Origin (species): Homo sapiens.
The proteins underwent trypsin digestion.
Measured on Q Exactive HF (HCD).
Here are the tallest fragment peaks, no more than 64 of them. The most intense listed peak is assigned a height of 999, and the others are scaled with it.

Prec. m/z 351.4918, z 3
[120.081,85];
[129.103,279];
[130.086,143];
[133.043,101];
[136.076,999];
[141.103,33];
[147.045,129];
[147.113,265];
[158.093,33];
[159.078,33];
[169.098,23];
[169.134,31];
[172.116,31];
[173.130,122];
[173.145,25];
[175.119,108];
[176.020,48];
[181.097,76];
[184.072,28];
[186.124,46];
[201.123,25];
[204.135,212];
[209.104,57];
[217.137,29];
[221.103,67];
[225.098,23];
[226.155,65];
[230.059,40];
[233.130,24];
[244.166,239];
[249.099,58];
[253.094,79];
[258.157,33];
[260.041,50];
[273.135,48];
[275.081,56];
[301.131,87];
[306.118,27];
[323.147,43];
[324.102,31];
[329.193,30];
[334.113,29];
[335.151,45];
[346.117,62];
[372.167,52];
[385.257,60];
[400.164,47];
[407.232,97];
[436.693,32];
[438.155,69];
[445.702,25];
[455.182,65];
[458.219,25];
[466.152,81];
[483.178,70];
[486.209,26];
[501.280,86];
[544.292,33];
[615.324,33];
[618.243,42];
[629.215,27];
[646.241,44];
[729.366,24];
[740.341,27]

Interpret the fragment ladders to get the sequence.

The precursor sits at m/z 351.4918 with charge 3+, so the neutral mass is 1051.454 Da.

y fragments, read from the C-terminus, starting with one water and one proton (19.018):
y1 147.113: +128.095 = K
y2 244.166: +97.053 = P
y3 407.232: +163.066 = Y
y4 544.292: +137.060 = H
y5 615.324: +71.032 = A
y6 729.366: +114.042 = N
From the last y ion up to MH+: 323.09 = maybe C(+57.02) + Y; order not shown

For the b series, read from the N-terminus and start from a proton (1.007):
b2 324.102: +323.095 = maybe C(+57.02) + Y; order not shown
b? 646.241: +322.139 = a stretch of undetermined residues
Beyond the last b ion, up to the whole peptide (MH+, less water): 388.21 = a stretch of undetermined residues

Partial sequence: [323.095]NAHYPK.

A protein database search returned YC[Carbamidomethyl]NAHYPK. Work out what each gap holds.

YC[Carbamidomethyl] weighs 323.094, for the gap of 323.095.
Its calculated mass is 1051.455 Da, and the precursor gives 1051.454.

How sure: 99%
What each peak is:
m/z 147.113: y1
m/z 244.166: y2
m/z 407.232: y3
m/z 544.292: y4
m/z 615.324: y5
m/z 729.366: y6
m/z 324.102: b2
m/z 646.241: b5
m/z 129.103: y1-H2O
m/z 130.086: y1-NH3
m/z 226.155: y2-H2O
m/z 436.693: y7-NH3²⁺
m/z 629.215: b5-NH3
m/z 618.243: a5
m/z 323.147: int. NAH
m/z 346.117: int. C[Carbamidomethyl]NA
m/z 372.167: int. AHY
m/z 483.178: int. C[Carbamidomethyl]NAH
m/z 486.209: int. NAHY
m/z 133.043: C(cam) immonium
m/z 136.076: Y immonium